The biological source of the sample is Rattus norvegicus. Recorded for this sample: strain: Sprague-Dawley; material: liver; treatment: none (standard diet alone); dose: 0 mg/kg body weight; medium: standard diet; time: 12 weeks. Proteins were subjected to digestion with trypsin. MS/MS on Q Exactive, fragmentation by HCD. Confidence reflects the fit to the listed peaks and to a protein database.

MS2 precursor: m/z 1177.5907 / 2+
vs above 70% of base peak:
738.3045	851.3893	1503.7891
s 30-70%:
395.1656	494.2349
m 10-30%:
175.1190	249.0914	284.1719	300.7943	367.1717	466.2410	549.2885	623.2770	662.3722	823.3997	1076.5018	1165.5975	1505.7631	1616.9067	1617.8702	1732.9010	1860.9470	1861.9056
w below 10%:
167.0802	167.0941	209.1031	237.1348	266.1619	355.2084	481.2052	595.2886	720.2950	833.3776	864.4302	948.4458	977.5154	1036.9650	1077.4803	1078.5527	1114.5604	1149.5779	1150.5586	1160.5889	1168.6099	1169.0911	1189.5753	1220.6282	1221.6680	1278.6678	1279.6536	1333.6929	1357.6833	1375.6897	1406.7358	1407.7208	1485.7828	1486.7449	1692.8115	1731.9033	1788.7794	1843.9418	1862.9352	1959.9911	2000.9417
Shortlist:
- AADHVEDLPGALSTLSDLH(cam)AHK 0.75
Marked peaks: 284.1719 y2; 355.2084 y3; 549.2885 y4; 662.3722 y5; 864.4302 y7; 977.5154 y8; 1078.5527 y9; 1165.5975 y10; 1278.6678 y11; 1406.7358 y13; 1503.7891 y14; 1731.9033 y16; 1860.9470 y17; 1959.9911 y18; 395.1656 b4; 494.2349 b5; 623.2770 b6; 738.3045 b7; 851.3893 b8; 948.4458 b9; 1076.5018 b11; 1189.5753 b12; 595.2886 b12 2+; 1692.8115 b17; 266.1619 y2-H2O; 1485.7828 y14-H2O; 720.2950 b7-H2O; 833.3776 b8-H2O; 367.1717 a4; 466.2410 a5; 209.1031 int(AH); 237.1348 int(HV); 481.2052 int(DHVE); 1732.9010 y16 isotope